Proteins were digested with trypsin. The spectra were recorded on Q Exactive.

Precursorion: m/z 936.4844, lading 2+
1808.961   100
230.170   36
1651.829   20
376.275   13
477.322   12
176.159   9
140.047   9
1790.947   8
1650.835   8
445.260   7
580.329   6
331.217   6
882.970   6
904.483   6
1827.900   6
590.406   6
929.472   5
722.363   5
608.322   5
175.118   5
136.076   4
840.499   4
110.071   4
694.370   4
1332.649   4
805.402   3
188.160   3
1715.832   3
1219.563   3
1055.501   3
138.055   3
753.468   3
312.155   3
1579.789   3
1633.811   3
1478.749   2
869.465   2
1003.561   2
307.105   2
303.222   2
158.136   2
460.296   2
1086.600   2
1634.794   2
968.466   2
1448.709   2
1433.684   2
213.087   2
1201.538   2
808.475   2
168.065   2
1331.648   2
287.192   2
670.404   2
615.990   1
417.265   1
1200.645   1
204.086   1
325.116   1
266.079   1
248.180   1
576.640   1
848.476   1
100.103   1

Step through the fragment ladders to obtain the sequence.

The neutral mass is 1870.954 Da for the 2+ precursor at m/z 936.4844.

For the y series, read from the C-terminus and start from water plus a proton (19.018):
y1 376.275: +357.257 = K(+229.16)
y2 477.322: +101.047 = T
y3 590.406: +113.084 = L/I
y4 753.468: +163.062 = Y
y5 840.499: +87.031 = S
y6 1003.561: +163.062 = Y
Intact peptide (MH+) less the final y ion: 868.40 = a stretch of undetermined residues

b series, read from the N-terminus, beginning at a proton (1.007):
b1 331.217: +330.210 = T with the terminal +229.16
b2 445.260: +114.043 = N
b3 608.322: +163.062 = Y
b4 722.363: +114.041 = N

Between the cleavages of b 722.363 and y 1003.561, by the precursor mass: 147.04 = M(+15.99)

The matching sequence is [TMT6plex]-TNYNM[Oxidation]YSYITK[TMT6plex], which has a calculated mass of 1870.954 Da. The ladders do not distinguish L from I.

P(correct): 99%
Fragment annotation:
  376.275 y1
  477.322 y2
  590.406 y3
  753.468 y4
  840.499 y5
  1003.561 y6
  331.217 b1
  445.260 b2
  608.322 b3
  722.363 b4
  460.296 y2-NH3
  1086.600 y7-CH4SO
  1200.645 y8-CH4SO
  805.402 b5-CH4SO
  968.466 b6-CH4SO
  1055.501 b7-CH4SO
  1331.648 b9-CH4SO
  303.222 a1
  417.265 a2
  580.329 a3
  694.370 a4
  904.483 precursor-CH4SO 2+
  136.076 imm Y
  230.170 whole tag